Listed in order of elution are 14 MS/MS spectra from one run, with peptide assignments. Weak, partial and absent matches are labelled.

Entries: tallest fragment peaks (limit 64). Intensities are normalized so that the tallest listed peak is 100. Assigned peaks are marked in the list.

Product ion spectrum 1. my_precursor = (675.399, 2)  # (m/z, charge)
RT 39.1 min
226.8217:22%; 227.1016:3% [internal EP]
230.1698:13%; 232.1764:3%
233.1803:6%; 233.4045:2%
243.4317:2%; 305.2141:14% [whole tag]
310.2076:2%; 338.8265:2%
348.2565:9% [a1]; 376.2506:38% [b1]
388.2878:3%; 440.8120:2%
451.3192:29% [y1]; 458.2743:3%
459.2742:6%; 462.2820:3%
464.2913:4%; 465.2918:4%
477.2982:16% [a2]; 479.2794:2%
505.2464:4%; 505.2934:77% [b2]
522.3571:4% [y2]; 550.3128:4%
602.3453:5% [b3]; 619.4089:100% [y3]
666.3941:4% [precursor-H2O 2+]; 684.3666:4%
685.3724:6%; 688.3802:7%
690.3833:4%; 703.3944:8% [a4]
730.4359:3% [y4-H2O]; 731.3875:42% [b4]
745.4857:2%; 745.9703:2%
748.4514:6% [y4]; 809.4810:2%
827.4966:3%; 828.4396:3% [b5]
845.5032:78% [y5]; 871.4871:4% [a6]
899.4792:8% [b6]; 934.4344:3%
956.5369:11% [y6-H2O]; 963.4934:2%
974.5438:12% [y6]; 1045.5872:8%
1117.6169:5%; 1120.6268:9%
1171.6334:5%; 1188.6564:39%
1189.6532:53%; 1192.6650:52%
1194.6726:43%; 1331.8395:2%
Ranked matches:
1. [TMTpro]-AEPQ[Deamidated]PAK[TMTpro], 0.99
Measured neutral mass: 1348.783 Da

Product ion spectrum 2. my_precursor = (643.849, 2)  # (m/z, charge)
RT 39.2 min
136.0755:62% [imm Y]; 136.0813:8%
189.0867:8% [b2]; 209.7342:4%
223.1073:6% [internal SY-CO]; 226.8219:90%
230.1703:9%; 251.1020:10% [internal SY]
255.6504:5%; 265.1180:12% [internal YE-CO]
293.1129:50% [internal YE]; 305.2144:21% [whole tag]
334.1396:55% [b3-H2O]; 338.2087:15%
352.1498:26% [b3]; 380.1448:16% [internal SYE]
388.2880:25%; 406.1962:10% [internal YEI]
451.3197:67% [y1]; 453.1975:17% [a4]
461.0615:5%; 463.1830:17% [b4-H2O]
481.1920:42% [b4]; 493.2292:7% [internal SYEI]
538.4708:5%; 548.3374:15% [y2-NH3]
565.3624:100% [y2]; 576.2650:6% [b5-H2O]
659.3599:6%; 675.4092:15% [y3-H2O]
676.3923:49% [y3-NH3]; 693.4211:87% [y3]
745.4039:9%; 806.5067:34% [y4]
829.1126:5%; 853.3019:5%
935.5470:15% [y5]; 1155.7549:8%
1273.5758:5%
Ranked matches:
1. TSYEIQNK[TMTpro], 0.99
Measured neutral mass: 1285.683 Da

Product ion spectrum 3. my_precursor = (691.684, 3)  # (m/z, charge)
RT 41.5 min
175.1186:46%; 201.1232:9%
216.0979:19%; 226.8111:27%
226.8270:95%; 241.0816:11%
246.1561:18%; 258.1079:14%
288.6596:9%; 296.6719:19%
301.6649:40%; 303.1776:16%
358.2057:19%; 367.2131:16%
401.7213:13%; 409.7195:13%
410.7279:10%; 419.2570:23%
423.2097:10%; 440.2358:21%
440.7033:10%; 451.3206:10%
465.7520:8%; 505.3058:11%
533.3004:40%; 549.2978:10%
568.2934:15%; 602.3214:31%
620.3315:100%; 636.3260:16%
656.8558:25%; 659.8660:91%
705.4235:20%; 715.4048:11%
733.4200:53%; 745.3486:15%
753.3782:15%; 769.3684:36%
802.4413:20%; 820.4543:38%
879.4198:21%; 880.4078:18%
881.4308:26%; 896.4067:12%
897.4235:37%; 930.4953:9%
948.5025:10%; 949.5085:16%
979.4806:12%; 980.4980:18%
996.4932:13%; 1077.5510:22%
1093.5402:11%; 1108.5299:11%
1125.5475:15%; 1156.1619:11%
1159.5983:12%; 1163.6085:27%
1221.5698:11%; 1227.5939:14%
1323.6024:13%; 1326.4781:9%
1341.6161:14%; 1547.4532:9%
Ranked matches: unassigned
Measured neutral mass: 2072.030 Da

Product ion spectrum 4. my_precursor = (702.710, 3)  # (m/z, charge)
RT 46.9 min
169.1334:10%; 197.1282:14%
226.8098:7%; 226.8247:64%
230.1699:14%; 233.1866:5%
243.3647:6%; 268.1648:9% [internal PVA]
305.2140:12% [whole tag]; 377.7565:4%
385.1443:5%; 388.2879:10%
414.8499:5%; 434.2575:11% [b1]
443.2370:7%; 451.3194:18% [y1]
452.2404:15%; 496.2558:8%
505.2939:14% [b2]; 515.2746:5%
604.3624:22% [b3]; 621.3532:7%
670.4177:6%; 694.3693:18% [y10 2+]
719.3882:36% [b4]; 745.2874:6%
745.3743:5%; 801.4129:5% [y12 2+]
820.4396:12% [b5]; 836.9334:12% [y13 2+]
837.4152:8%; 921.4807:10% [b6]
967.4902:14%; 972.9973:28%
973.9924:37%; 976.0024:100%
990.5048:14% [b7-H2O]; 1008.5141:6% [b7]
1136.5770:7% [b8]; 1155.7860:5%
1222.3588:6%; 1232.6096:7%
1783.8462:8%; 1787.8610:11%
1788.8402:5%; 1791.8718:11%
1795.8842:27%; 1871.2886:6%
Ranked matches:
1. [TMTpro]-EAVDTTSQPVATEK[TMTpro] plus a sodium ion in place of a proton (+21.982 Da), site not determined, 0.90
Measured neutral mass: 2105.108 Da

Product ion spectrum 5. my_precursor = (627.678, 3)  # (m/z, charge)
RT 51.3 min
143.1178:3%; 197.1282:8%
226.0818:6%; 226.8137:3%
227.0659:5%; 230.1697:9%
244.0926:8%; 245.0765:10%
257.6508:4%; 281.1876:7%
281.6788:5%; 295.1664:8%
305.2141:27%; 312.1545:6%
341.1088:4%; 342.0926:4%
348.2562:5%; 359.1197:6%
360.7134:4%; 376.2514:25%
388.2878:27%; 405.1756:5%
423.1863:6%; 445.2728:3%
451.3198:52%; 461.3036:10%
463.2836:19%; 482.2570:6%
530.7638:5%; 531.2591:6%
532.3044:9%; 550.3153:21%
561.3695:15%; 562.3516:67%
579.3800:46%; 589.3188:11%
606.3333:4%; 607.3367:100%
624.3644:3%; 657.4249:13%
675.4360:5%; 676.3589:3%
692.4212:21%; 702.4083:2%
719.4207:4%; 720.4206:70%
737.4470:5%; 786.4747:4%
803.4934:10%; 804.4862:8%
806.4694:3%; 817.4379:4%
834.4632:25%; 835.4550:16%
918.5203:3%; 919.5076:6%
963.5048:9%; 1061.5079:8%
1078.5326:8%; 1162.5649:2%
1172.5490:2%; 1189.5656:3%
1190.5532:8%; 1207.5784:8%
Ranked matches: unidentified
Measured neutral mass: 1880.012 Da

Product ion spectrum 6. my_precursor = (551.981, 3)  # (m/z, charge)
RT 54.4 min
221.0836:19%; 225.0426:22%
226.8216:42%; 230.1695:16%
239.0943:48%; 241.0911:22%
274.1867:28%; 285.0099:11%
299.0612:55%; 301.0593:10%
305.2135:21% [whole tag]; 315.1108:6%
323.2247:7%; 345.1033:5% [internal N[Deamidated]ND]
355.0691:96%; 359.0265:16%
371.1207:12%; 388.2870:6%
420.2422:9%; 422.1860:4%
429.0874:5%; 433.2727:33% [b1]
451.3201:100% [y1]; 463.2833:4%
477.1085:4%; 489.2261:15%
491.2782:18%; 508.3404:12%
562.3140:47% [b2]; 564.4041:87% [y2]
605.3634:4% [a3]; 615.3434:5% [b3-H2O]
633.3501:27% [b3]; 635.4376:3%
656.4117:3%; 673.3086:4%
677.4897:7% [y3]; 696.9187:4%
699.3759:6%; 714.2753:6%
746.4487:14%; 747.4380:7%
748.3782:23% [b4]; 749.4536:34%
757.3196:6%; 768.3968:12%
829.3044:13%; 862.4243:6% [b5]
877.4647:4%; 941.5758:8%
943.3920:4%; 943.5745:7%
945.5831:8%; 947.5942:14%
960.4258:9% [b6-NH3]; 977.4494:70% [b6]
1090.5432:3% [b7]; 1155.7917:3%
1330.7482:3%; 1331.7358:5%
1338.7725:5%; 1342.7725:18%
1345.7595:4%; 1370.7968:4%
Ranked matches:
1. [TMTpro]-QEAN[Deamidated]NDILK[TMTpro], 0.95
Measured neutral mass: 1652.921 Da

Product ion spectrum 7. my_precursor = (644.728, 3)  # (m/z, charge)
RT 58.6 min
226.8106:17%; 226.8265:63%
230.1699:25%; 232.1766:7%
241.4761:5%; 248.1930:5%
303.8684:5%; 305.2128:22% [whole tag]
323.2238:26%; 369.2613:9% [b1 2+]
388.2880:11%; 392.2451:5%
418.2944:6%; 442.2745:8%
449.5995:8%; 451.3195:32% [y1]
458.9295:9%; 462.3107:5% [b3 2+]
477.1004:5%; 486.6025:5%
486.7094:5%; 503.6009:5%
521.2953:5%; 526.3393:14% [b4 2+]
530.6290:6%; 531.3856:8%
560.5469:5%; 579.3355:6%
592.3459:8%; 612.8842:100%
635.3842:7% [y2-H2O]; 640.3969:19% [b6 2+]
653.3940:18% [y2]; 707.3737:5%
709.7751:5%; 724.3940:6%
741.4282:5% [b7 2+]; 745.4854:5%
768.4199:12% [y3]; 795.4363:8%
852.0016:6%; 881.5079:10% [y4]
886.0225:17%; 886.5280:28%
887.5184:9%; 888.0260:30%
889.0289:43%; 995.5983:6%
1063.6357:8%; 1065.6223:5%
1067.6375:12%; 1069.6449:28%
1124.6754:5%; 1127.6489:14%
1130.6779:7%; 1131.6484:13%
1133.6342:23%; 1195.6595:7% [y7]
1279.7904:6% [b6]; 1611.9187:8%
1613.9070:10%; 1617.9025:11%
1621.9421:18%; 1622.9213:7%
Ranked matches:
1. [TMTpro]-K[TMTpro]VSQLDW[Oxidation]K[TMTpro], 0.90
Measured neutral mass: 1931.162 Da

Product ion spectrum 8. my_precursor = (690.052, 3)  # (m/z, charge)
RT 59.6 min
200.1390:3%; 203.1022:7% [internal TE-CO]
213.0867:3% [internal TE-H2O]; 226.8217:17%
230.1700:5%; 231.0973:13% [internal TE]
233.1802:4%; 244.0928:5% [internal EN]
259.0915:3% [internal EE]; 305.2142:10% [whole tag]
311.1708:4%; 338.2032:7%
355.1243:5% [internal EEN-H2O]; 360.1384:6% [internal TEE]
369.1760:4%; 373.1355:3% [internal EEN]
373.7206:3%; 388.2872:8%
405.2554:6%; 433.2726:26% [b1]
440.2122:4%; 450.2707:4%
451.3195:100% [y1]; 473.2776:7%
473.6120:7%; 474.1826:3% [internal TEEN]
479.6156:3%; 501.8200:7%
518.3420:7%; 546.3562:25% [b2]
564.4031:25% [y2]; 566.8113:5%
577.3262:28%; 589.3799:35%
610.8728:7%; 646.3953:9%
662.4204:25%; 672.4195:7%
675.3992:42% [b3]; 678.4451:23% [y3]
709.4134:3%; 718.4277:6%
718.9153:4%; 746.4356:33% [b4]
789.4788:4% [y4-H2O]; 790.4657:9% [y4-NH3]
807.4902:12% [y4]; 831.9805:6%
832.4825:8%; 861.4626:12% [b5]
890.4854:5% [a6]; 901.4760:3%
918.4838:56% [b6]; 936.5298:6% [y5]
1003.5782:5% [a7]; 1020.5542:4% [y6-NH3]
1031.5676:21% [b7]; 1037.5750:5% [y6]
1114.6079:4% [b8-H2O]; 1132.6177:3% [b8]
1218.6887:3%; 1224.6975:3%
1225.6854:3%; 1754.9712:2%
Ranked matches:
1. [TMTpro]-QIEAN[Deamidated]GITEENIK[TMTpro], 0.99
Measured neutral mass: 2067.134 Da

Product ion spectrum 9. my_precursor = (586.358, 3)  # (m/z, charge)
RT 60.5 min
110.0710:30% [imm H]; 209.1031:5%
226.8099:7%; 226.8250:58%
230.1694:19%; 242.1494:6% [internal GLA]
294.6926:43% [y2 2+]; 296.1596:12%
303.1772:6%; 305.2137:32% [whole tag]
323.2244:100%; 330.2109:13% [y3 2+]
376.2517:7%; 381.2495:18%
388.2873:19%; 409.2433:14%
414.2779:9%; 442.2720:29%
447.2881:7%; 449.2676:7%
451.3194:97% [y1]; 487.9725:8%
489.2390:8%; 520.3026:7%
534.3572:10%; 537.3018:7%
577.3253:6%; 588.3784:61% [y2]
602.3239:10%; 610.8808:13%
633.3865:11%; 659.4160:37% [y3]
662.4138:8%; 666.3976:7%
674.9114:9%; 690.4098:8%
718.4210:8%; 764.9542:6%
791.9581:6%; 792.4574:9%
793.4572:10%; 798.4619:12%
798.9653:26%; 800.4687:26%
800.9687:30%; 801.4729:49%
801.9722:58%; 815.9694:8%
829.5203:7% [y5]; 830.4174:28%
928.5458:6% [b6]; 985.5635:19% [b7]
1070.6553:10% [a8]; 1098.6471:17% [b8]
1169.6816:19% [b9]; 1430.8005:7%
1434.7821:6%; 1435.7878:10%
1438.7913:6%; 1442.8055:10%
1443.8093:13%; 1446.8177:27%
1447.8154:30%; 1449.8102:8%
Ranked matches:
1. [TMTpro]-ELALQS[Dehydrated]GLAHK[TMTpro], 0.65
2. [TMTpro]-E[Dehydrated]LALQSGLAHK[TMTpro], 0.20
These differ only in where the modification sits.
Measured neutral mass: 1756.052 Da

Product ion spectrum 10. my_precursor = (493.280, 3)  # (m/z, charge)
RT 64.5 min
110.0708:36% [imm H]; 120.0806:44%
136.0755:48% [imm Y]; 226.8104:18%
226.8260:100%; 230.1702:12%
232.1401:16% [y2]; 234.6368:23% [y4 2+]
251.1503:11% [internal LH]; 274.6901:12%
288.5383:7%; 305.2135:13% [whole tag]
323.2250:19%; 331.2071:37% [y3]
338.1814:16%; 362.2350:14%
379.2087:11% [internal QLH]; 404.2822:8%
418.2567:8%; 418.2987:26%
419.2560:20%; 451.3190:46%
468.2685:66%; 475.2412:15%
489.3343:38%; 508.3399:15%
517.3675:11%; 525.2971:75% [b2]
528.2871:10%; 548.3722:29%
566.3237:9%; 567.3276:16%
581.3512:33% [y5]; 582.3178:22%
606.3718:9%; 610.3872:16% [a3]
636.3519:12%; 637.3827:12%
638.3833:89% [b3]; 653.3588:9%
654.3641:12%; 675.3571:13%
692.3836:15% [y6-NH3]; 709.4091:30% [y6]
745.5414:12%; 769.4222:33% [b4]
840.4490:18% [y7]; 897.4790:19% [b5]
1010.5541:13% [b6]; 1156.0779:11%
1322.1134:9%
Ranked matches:
1. [TMTpro]-YGLMQLHVGR, 0.99
Measured neutral mass: 1476.818 Da
Peptide ends: one end was not made by the enzyme

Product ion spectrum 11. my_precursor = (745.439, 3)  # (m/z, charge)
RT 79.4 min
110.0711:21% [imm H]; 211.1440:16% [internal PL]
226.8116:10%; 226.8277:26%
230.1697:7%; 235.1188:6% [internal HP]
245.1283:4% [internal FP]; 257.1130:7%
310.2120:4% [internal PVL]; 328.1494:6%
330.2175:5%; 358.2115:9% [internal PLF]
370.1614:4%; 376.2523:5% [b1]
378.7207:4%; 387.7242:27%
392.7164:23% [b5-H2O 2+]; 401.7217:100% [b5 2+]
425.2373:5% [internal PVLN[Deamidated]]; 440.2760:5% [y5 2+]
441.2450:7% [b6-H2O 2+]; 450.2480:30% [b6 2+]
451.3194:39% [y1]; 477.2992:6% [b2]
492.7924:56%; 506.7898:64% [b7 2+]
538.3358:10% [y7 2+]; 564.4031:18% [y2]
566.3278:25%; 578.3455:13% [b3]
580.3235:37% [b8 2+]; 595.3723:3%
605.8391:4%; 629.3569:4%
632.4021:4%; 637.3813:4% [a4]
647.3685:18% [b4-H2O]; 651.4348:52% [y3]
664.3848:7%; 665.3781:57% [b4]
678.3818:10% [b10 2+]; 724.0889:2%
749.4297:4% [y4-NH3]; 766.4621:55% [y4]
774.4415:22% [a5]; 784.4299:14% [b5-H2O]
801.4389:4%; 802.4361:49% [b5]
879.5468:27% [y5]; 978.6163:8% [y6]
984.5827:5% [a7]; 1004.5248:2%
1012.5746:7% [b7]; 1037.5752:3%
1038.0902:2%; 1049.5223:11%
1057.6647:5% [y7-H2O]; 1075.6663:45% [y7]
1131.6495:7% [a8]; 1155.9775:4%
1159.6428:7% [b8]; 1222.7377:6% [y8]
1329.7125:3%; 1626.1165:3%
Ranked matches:
1. [TMTpro]-ATTSHPLFPVLN[Deamidated]SLK[TMTpro], 0.99
Measured neutral mass: 2233.295 Da

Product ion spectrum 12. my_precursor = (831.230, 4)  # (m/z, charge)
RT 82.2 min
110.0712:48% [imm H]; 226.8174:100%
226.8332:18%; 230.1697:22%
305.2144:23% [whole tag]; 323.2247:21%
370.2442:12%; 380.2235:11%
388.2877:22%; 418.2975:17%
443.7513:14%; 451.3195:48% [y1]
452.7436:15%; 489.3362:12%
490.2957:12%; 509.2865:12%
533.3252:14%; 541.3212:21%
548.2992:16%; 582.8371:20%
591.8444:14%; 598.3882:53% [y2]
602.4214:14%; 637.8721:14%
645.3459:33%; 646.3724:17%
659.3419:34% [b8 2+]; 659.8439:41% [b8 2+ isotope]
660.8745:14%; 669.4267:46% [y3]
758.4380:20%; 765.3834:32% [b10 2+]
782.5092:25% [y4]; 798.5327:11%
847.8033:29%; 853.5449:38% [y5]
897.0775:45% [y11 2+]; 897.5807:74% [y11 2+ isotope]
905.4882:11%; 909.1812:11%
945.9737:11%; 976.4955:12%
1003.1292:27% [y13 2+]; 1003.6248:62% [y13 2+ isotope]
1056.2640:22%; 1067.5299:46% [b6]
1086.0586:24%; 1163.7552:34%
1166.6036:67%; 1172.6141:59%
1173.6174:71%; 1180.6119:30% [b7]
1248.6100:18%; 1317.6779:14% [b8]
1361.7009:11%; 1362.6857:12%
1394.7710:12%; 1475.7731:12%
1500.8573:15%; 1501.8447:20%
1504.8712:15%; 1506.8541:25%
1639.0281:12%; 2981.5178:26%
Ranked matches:
1. NEEK[TMTpro]FDLHPDPTK[TMTpro]PLVALAFK[TMTpro], 0.90
Measured neutral mass: 3320.891 Da

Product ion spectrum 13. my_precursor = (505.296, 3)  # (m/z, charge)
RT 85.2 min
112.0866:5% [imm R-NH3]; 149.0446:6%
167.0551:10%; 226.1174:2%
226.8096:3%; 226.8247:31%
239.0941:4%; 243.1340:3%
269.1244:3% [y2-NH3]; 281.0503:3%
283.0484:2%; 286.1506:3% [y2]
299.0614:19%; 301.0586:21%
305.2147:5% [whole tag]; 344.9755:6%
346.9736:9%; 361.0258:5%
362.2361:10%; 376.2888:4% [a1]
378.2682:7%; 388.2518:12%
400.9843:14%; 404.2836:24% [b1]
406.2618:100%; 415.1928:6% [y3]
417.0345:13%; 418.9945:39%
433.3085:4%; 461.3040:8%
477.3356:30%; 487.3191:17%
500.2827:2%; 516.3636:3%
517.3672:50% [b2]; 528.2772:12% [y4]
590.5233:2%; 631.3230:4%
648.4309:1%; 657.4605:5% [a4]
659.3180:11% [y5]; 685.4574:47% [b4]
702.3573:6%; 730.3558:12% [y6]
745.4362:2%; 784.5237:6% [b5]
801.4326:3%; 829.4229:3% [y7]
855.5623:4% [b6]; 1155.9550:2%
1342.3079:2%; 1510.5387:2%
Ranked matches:
1. [TMTpro]-VLPAVAMLEE[Dehydrated]R, 0.85
Measured neutral mass: 1512.866 Da

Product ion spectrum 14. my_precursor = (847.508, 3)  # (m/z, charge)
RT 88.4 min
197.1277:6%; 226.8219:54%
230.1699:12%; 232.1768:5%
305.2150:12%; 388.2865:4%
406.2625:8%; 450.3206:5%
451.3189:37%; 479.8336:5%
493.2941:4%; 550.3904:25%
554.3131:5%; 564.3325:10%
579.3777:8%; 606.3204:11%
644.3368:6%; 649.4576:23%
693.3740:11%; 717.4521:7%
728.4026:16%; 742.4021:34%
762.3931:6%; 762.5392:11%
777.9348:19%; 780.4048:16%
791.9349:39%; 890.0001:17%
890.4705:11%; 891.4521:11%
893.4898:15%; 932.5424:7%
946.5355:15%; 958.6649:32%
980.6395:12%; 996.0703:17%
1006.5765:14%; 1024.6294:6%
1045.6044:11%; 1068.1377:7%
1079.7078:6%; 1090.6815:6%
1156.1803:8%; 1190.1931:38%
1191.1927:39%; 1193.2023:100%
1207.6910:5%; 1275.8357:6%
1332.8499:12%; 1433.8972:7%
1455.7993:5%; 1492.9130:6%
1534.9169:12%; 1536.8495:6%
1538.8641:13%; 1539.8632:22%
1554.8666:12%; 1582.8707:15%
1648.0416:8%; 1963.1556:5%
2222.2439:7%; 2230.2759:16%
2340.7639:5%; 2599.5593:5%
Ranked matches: none found
Measured neutral mass: 2539.502 Da

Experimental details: Digestion enzyme: trypsin. Instrument | Orbitrap Fusion Lumos.